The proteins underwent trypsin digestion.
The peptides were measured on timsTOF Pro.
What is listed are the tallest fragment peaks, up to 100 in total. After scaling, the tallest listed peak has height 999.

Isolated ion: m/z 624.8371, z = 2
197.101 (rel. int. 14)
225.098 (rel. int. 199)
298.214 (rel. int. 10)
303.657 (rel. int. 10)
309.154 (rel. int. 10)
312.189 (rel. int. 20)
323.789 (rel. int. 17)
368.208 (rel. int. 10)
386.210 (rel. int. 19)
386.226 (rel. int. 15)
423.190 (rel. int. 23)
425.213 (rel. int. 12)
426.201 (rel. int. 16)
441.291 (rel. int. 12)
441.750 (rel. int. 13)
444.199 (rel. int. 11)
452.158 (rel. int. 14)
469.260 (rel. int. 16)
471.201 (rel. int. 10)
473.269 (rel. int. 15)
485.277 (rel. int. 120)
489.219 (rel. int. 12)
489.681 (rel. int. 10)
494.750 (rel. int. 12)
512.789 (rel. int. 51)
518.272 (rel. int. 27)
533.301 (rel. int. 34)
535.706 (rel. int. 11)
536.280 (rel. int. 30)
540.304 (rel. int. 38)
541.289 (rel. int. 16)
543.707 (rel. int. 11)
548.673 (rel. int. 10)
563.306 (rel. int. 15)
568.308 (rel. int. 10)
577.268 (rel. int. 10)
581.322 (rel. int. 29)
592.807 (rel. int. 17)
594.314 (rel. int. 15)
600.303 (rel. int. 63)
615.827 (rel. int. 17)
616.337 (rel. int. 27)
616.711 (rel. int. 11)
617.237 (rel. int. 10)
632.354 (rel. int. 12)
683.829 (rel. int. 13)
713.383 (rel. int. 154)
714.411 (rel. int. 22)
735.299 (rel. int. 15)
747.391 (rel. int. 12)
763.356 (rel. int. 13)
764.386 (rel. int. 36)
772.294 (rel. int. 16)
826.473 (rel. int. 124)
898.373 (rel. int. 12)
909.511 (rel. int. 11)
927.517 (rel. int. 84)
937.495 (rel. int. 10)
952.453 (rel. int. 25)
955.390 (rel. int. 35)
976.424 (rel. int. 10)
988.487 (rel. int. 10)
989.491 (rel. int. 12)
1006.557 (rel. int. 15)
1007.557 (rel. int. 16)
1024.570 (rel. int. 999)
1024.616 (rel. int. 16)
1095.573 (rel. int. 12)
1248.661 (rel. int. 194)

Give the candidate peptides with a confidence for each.
SHPTILDVPNR 99%

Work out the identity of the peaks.
197.101  a2
225.098  b2
312.189  int. PTI
386.210  y3
423.190  b4
485.277  y4
512.789  y9++
518.272  b5-H2O
536.280  b5
581.322  y10++
600.303  y5
615.827  parent-H2O++
713.383  y6
764.386  b7
826.473  y7
909.511  y8-H2O
927.517  y8
1006.557  y9-H2O
1007.557  y9-NH3
1024.570  y9
1248.661  parent